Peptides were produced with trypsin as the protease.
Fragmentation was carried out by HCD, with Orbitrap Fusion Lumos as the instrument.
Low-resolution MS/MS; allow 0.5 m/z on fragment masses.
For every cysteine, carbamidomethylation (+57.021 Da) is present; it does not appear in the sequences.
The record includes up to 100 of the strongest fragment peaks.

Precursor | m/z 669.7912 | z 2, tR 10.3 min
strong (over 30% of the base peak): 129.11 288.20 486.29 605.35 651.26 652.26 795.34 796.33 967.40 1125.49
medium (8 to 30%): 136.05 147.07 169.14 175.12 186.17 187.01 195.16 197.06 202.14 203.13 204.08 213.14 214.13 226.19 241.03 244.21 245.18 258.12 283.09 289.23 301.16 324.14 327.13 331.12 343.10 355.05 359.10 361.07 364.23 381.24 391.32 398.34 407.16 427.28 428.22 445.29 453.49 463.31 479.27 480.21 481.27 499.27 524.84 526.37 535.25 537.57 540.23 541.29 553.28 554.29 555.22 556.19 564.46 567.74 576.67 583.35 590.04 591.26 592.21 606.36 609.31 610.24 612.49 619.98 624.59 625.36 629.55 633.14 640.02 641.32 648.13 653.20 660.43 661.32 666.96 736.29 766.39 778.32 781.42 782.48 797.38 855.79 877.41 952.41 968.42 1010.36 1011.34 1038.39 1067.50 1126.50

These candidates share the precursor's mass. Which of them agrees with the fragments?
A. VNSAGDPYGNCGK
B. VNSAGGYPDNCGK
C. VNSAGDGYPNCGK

A, i.e. VNSAGDPYGNCGK. A count of matched b and y ions gives 13 for A, 11 for B and 11 for C.

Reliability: 99%
Peaks accounted for: 147.07 (y(1)) | 204.08 (y(2)) | 364.23 (y(3)) | 535.25 (y(5)) | 795.34 (y(7)) | 398.34 (y(7)²⁺) | 967.40 (y(9)) | 1038.39 (y(10)) | 1125.49 (y(11)) | 214.13 (b(2)) | 301.16 (b(3)) | 641.32 (b(7)) | 129.11 (y(1)-H2O) | 197.06 (b(2)-NH3) | 283.09 (b(3)-H2O) | 355.05 (b(4)-NH3) | 186.17 (a(2) or y(2)-H2O) | 136.05 (imm. Y) | 796.33 (y(7) iso1) | 968.42 (y(9) iso1) | 1126.50 (y(11) iso1)